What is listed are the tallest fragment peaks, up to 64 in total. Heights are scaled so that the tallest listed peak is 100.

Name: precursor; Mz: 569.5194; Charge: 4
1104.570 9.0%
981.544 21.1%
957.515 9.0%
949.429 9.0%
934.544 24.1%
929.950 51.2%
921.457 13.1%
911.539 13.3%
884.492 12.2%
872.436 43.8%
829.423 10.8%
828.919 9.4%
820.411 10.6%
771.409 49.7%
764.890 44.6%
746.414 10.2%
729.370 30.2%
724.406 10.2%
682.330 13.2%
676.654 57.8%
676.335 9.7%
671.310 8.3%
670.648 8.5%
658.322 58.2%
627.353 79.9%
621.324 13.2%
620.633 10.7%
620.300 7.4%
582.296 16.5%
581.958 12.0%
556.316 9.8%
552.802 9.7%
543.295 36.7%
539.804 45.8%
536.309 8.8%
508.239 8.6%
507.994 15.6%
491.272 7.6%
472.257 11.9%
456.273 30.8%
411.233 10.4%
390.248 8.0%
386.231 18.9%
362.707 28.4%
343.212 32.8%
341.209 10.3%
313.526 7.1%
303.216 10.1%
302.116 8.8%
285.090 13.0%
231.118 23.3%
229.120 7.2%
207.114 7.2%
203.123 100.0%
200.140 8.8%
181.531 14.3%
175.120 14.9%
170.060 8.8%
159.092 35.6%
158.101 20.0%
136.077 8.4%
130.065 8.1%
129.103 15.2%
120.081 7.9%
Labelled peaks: imm F 120.081, imm Y 136.077, imm W 159.092, y1 175.120, a2 203.123, b2 231.118, y5(2+) 341.209, y3 390.248, y8(2+) 552.802, y14(3+) 581.958, y14(3+) M+1 582.296, y15(3+) 620.300, y15(3+) M+1 620.633, y9(2+) 621.324, y16(3+) 682.330, y11(2+) 729.370, y12(2+) 764.890, y13-NH3(2+) 820.411, y13(2+) 828.919, y13(2+) M+1 829.423, y14(2+) 872.436, y15(2+) 929.950, y7 957.515
Proposed sequence: MVWDSQASEHFFEYKKSR
Confidence in the match: 0.99
PTMs: none | Chemical formula: C103H147N27O30S | Calculated mass: 2274.0528 Da | From protein: Chitinase domain-containing protein 1 (CHID1, Q9BWS9) | Residues: 332-349 | Protein's organism: Homo sapiens | Measured neutral mass: 2274.048 Da | Residues whose order the peaks leave open: M1-V2, S8-E9, F12-E13, Y14-K15, K16-S17
Looks chimeric with: KNEALAPPLLDAEPAR/3 at m/z 568.98, with y3 343.212, y4 472.257, y5 543.295, b5 556.316, b6 627.353, y6 658.322, b7 724.406, y7 771.409, y8 884.492, b9 934.544, y9 981.544

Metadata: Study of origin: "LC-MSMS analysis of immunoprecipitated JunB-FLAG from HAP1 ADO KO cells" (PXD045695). The sample was sourced from Homo sapiens. Sample details: strain: HAP1; material: cells; genotype: ADO knockout, transfected with JUNB-FLAG plasmid; health: chronic myelogenous leukemia derived cell line; treatment: non-targeting control siRNA; dose: 25 nM siRNA; medium: IMDM; extract: JUNB-FLAG immunoprecipitation (Flag-Trap), Arg-C digest. Spectra were recorded on Orbitrap Eclipse using HCD fragmentation.